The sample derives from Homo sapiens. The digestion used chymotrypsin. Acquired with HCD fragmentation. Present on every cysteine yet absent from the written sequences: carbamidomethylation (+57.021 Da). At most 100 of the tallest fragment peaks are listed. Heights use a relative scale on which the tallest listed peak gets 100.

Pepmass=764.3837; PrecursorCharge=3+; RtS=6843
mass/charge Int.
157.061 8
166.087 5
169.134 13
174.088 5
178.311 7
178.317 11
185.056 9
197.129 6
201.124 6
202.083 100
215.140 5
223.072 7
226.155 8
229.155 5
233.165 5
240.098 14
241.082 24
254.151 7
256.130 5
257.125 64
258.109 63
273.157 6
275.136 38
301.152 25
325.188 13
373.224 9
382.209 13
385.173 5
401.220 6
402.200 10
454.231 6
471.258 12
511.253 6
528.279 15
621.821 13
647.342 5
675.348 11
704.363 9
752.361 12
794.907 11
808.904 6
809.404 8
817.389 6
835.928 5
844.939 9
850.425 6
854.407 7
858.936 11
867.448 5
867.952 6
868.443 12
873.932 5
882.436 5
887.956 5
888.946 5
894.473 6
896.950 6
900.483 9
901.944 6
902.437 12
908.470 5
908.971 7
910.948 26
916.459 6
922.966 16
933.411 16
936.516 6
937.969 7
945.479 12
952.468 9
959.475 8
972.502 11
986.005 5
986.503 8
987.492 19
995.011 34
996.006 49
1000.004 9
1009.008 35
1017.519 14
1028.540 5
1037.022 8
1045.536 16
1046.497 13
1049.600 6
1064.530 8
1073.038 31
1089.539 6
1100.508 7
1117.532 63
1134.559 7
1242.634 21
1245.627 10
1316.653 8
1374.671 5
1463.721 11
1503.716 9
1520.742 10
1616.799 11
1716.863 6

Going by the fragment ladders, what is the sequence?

Given a precursor m/z of 764.3837 and a charge of 3+, the neutral mass equals 2290.129 Da.

y series, C-terminal residue first, counted from water plus a proton (19.018):
y2 275.136: +256.118 = maybe Q + Q
y4 471.258: +196.122 = a gap consistent with P + V
y5 528.279: +57.021 = G
y6 675.348: +147.069 = F
Step from the final y ion to the whole peptide (MH+): 1615.79 = a stretch that the mass alone does not identify

The b series is read from the N-terminus and starts from a proton (1.007):
b2 202.083: +201.076 = a gap consistent with N + S
b3 301.152: +99.069 = V
b4 402.200: +101.048 = T
b? 933.411: +531.211 = a stretch that the mass alone does not identify
b? 1046.497: +113.086 = L/I
b? 1117.532: +71.035 = A
b? 1245.627: +128.095 = K
b? 1374.671: +129.044 = E
b? 1503.716: +129.045 = E
b? 1616.799: +113.083 = L/I

Combined: [201.076 Da]VT[531.211 Da]LAKEELFG[196.122 Da][256.118 Da]. These steps give only the mass of each gap. L is written for L/I.

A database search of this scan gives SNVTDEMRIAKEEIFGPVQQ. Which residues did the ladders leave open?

The gap of 201.076 is SN, calculated 201.075.
The gap of 531.211 is DEMR, calculated 531.211.
The gap of 196.122 is PV, calculated 196.121.
The gap of 256.118 is QQ, calculated 256.117.
The whole peptide comes to 2290.126 Da, against 2290.129 measured.

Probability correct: 0.99
Explained peaks:
202.083,b2
257.125,y2-H2O
1117.532,b10
258.109,y2-NH3
996.006,y17^2+
275.136,y2
1009.008,b18^2+
1073.038,b19^2+
910.948,b16^2+
301.152,b3
987.492,y17-NH3^2+
1045.536,y18^2+
933.411,b8
528.279,y5
1046.497,b9
169.134,internal-PV-CO
325.188,internal-PVQ
382.209,internal-GPVQ
945.479,y16^2+
902.437,b16-NH3^2+
471.258,y4
752.361,b13^2+
675.348,y6
1616.799,b14
402.200,b4
1245.627,b11
1000.004,b18-H2O^2+
1503.716,b13
185.056,b2-NH3
959.475,b17^2+
1037.022,y18-NH3^2+
809.404,b14^2+ isotope
1064.530,b19-NH3^2+
254.151,internal-GPV
1100.508,b10-NH3
273.157,a3
511.253,y5-NH3
197.129,internal-PV
454.231,y4-NH3
808.904,b14^2+
401.220,internal-FGPV
901.944,b16-H2O^2+
1089.539,a10
201.124,internal-VT
174.088,a2
385.173,b4-NH3
882.436,b15^2+
1374.671,b12
887.956,y15^2+
873.932,b15-NH3^2+